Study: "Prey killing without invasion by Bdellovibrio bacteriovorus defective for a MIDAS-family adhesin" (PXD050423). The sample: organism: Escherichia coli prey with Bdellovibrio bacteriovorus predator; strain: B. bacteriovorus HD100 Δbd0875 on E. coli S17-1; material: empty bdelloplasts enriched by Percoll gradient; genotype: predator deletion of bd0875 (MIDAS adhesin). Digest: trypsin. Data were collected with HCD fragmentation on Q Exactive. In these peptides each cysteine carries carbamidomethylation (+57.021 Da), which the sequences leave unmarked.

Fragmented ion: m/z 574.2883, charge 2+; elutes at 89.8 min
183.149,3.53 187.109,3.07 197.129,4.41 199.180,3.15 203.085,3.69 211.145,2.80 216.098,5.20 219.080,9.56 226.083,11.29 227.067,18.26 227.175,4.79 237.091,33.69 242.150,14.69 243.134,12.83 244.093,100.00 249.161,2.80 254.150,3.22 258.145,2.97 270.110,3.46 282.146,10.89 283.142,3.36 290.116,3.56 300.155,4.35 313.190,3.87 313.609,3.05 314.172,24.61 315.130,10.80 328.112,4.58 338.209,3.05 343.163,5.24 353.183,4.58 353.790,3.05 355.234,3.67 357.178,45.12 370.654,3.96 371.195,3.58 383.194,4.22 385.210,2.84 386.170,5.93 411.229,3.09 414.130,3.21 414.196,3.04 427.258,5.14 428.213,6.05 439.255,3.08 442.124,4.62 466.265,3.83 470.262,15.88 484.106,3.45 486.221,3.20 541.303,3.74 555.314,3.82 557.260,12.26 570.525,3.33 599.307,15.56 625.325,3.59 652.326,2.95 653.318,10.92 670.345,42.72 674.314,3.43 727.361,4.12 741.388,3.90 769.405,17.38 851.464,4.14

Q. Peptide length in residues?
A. 11 amino acid residues.

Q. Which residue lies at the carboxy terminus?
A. S, serine.

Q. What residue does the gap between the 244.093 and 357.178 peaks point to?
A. A residue mass of 113.084, that of leucine or isoleucine (L/I), matches the observed gap of 113.085.

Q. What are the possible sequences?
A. DQIIEAVAAMS
How sure: 0.99

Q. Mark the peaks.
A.
b2: 244.093
b3: 357.178
b6: 670.345
y2: 237.091
IEA internal: 314.172
b2-17: 227.067
b7: 769.405
b4: 470.262
b5: 599.307
QI internal: 242.150
IE internal: 243.134
b2-18: 226.083
b6-17: 653.318
EAV-18 internal: 282.146
y2-18: 219.080
a2: 216.098
IIEA internal: 427.258
II internal: 227.175
EAV internal: 300.155
AVAA internal: 313.190
AM internal: 203.085
QII internal: 355.234
EAVA internal: 371.195
y3-18: 290.116
II-28 internal: 199.180
b6-18: 652.326

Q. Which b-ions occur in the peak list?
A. b2, b3, b4, b5, b6 and b7.

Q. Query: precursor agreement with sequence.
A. The calculated m/z is 574.2868, so the error is +2.6 ppm.